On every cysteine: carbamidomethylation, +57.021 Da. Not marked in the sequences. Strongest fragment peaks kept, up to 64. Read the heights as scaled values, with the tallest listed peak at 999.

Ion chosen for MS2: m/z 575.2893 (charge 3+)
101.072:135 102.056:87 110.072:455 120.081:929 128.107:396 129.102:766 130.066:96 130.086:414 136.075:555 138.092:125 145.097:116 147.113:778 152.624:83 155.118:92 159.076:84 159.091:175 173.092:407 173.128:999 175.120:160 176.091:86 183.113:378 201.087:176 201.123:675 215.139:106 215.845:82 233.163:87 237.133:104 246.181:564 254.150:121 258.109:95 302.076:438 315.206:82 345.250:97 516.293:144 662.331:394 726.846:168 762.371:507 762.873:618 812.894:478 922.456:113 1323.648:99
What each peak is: 147.113 [y1], 246.181 [y2], 345.250 [y3], 173.128 [y3 2+], 922.456 [y7], 1323.648 [y11], 662.331 [y11 2+], 726.846 [y12 2+], 762.371 [y13 2+], 812.894 [y14 2+], 201.123 [b2], 129.102 [y1-H2O], 130.086 [y1-NH3], 183.113 [b2-H2O], 254.150 [b3-H2O], 145.097 [int(TA-CO)], 159.076 [int(SA)], 173.092 [int(TA)], 201.087 [int(AE)], 102.056 [Imm-E], 120.081 [Imm-F], 159.091 [Imm-W], 762.873 [y13 2+ 13C]
Interpretation: VTAESADKDEWFVVK
P(correct): 99%
Modifications: none
Monoisotopic mass: 1722.8465 Da
Mass error: -0.2 ppm
Intensity explained: 73%
Bonds covered: 8 of 14
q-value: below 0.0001
Observed mass: 1722.846 Da
Residues whose order the peaks leave open: S5-K8, D9-F12

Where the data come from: Source organism: Arabidopsis thaliana. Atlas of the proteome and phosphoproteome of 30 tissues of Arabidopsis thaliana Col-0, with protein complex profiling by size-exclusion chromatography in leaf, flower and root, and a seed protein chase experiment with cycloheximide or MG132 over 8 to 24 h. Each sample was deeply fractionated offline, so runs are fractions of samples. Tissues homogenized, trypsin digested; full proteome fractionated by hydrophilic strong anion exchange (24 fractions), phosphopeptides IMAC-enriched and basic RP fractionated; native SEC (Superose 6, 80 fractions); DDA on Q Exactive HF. The digest was prepared with trypsin. The mass spectrometer used was Q Exactive HF, with HCD as the fragmentation method.